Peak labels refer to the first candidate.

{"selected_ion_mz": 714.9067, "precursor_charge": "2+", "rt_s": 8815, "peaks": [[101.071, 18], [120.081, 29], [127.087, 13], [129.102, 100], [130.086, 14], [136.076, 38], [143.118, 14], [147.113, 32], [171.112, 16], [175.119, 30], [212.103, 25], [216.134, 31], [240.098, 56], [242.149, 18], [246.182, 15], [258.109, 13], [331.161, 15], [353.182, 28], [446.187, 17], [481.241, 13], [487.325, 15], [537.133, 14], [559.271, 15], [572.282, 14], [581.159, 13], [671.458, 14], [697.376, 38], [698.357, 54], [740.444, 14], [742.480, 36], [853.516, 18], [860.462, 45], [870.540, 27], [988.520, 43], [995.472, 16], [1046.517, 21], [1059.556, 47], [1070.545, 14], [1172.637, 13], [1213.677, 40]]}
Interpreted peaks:
- 147.113: y1+
- 246.182: y2+
- 487.325: y4+
- 742.480: y7+
- 870.540: y8+
- 1213.677: y11+
- 216.134: b2+
- 331.161: b3+
- 446.187: b4+
- 559.271: b5+
- 1070.545: b10+
- 129.102: y1-H2O+
- 130.086: y1-NH3+
- 853.516: y8-NH3+
- 101.071: immonium Q
Best match: SKDDLQAAIQLVK (prob. 0.99)
Molecular formula: C62H109N17O21 | Theoretical neutral mass: 1427.7984 Da | Error: +0.3 ppm | Explained intensity: 39% | Backbone bonds with an ion: 9 of 12 | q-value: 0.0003 | Precursor neutral mass: 1427.799 Da | Residues the ladder does not order: S1-K2, A7-I9

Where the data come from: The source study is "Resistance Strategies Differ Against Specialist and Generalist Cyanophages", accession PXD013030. The sample was digested using trypsin. Fragment spectra were generated by HCD and measured on Q Exactive.